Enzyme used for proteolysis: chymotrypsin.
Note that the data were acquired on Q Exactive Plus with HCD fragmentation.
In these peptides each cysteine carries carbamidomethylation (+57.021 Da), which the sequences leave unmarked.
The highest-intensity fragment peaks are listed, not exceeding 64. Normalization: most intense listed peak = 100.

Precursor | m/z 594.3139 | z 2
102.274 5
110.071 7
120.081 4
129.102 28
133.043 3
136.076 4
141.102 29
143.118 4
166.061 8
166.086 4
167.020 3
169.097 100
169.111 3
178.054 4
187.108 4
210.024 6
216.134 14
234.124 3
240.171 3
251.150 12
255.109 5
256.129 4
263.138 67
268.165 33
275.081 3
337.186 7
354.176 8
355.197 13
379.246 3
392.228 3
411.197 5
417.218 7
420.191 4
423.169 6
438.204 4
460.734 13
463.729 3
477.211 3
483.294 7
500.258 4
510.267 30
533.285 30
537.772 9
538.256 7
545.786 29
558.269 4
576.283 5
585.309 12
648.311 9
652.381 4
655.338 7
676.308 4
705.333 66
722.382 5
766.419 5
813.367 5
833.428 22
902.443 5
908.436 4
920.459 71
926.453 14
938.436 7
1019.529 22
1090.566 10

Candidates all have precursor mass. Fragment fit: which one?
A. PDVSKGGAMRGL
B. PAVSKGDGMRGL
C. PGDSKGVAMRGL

The answer is B. b and y ions that find a matching peak: 3 for A, 17 for B and 3 for C.

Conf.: near certain
Peak identities: 169.10 b2 | 920.46 y9 | 705.33 y7 | 268.17 b3 | 533.29 y5 | 510.27 y10^2 | 545.79 y11^2 | 141.10 a2 | 833.43 y8 | 1019.53 y10 | 216.13 SK internal | 355.20 b4 | 460.73 y9^2 | 585.31 parent-18^2 | 1090.57 y11 | 648.31 y6 | 417.22 y8^2 | 655.34 b7 | 337.19 b4-18 | 483.29 b5 | 902.44 y9-18 | 500.26 b10^2 | 187.11 VS internal | 240.17 a3
Probably mixed in: IHKSSVNCPF/2 at m/z 594.79, with 166.09 y1 | 251.15 b2 | 263.14 y2 | 379.25 b3 | 423.17 y3 | 766.42 b7 | 926.45 b8 | 938.44 y8